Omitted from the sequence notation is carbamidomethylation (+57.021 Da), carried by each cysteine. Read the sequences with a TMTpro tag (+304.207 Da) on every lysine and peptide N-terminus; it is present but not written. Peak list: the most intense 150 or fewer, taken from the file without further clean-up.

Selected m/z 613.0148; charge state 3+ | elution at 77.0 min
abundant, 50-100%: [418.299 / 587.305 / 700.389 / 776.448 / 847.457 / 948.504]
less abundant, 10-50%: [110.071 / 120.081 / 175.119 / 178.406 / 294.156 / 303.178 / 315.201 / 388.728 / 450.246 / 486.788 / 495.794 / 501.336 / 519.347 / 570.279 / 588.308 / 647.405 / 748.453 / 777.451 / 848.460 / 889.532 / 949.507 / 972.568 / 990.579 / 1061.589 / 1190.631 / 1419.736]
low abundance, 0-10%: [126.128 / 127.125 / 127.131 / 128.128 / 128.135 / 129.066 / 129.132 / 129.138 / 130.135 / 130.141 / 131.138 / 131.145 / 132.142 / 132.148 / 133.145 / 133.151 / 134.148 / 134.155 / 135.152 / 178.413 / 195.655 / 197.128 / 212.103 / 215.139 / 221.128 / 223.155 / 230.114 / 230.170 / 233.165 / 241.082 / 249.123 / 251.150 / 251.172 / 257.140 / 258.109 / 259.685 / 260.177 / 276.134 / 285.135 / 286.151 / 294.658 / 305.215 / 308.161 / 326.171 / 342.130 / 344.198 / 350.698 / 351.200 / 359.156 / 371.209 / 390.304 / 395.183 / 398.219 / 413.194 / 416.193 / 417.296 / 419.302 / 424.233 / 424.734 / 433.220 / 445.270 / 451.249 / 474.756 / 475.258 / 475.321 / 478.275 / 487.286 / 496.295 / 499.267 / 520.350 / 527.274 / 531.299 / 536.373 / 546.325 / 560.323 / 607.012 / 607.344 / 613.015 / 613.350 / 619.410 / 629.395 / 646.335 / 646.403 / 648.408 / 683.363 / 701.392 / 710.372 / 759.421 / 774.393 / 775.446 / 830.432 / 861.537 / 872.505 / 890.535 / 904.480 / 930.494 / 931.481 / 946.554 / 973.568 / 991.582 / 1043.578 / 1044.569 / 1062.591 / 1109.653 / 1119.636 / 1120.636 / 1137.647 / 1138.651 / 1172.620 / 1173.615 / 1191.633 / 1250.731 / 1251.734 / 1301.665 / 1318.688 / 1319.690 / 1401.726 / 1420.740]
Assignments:
m/z 175.119: y(1)
m/z 303.178: y(2)
m/z 450.246: y(3)
m/z 587.305: y(4)
m/z 294.156: y(4)(2+)
m/z 700.389: y(5)
m/z 350.698: y(5)(2+)
m/z 847.457: y(6)
m/z 424.233: y(6)(2+)
m/z 948.504: y(7)
m/z 474.756: y(7)(2+)
m/z 1061.589: y(8)
m/z 531.299: y(8)(2+)
m/z 1190.631: y(9)
m/z 1318.688: y(10)
m/z 1419.736: y(11)
m/z 710.372: y(11)(2+)
m/z 418.299: b(1)
m/z 519.347: b(2)
m/z 647.405: b(3)
m/z 776.448: b(4)
m/z 889.532: b(5)
m/z 990.579: b(6)
m/z 1137.647: b(7)
m/z 1250.731: b(8)
m/z 286.151: y(2)-NH3
m/z 433.220: y(3)-NH3
m/z 570.279: y(4)-NH3
m/z 683.363: y(5)-NH3
m/z 830.432: y(6)-NH3
m/z 930.494: y(7)-H2O
m/z 931.481: y(7)-NH3
m/z 1043.578: y(8)-H2O
m/z 1044.569: y(8)-NH3
m/z 1172.620: y(9)-H2O
m/z 1301.665: y(10)-NH3
m/z 1401.726: y(11)-H2O
m/z 501.336: b(2)-H2O
m/z 629.395: b(3)-H2O
m/z 759.421: b(4)-NH3
m/z 872.505: b(5)-NH3
m/z 972.568: b(6)-H2O
m/z 1119.636: b(7)-H2O
m/z 390.304: a(1)
m/z 619.410: a(3)
m/z 748.453: a(4)
m/z 861.537: a(5)
m/z 1109.653: a(7)
m/z 607.012: prec-H2O(3+)
m/z 613.015: prec(3+)
m/z 197.128: internal LT-H2O
m/z 212.103: internal TQ-H2O
m/z 215.139: internal LT
m/z 221.128: internal TF-CO
m/z 223.155: internal LH-CO
m/z 230.114: internal TQ
m/z 249.123: internal TF
m/z 251.150: internal LH
m/z 257.140: internal HF-CO
m/z 258.109: internal QE
m/z 276.134: internal FQ
m/z 285.135: internal HF
m/z 359.156: internal TQE
m/z 398.219: internal FLH
m/z 413.194: internal HFQ
m/z 499.267: internal TFLH
m/z 110.071: imm. H
m/z 120.081: imm. F
m/z 305.215: tag ion
m/z 126.128: tag reporter
m/z 127.125: tag reporter
m/z 127.131: tag reporter
m/z 128.128: tag reporter
m/z 128.135: tag reporter
m/z 129.132: tag reporter
m/z 129.138: tag reporter
m/z 130.135: tag reporter
m/z 130.141: tag reporter
m/z 131.138: tag reporter
m/z 131.145: tag reporter
m/z 132.142: tag reporter
m/z 132.148: tag reporter
m/z 133.145: tag reporter
m/z 133.151: tag reporter
m/z 134.148: tag reporter
m/z 134.155: tag reporter
m/z 135.152: tag reporter
m/z 294.658: y(4)(2+) M+1
m/z 351.200: y(5)(2+) M+1
m/z 419.302: b(1) M+1
m/z 424.734: y(6)(2+) M+1
m/z 451.249: y(3) M+1
m/z 475.258: y(7)(2+) M+1
m/z 520.350: b(2) M+1
m/z 588.308: y(4) M+1
m/z 607.344: prec-H2O(3+) M+1
m/z 613.350: prec(3+) M+1
m/z 648.408: b(3) M+1
m/z 701.392: y(5) M+1
m/z 777.451: b(4) M+1
m/z 848.460: y(6) M+1
m/z 890.535: b(5) M+1
m/z 949.507: y(7) M+1
m/z 973.568: b(6)-H2O M+1
m/z 991.582: b(6) M+1
m/z 1062.591: y(8) M+1
m/z 1120.636: b(7)-H2O M+1
m/z 1138.651: b(7) M+1
m/z 1173.615: y(9)-H2O M+1
m/z 1191.633: y(9) M+1
m/z 1251.734: b(8) M+1
m/z 1319.690: y(10) M+1
m/z 1420.740: y(11) M+1
Best hit: ITQELTFLHFQR (confidence 99%)
Modifications: only the fixed ones
Elemental formula: C79[13C]7H134N20[15N]2O22
Mass error: +0.4 ppm
Backbone bonds with an ion: 11 of 11
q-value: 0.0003
Protein match: FAST kinase domain-containing protein 1, mitochondrial (FASTKD1, Q53R41)
Species: Homo sapiens

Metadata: The specimen is from Homo sapiens. Sample details: strain: HCT116; material: cell lysate; extract: soluble fraction after 48-58 °C heat gradient; multiplexed treatments: water control, O-acetyl-ADP-ribose, ADP-ribose, nicotinamide, NAD, AMP (1 mM each). For digestion, trypsin was used. Spectra were acquired by HCD fragmentation; the instrument was Orbitrap Fusion Lumos.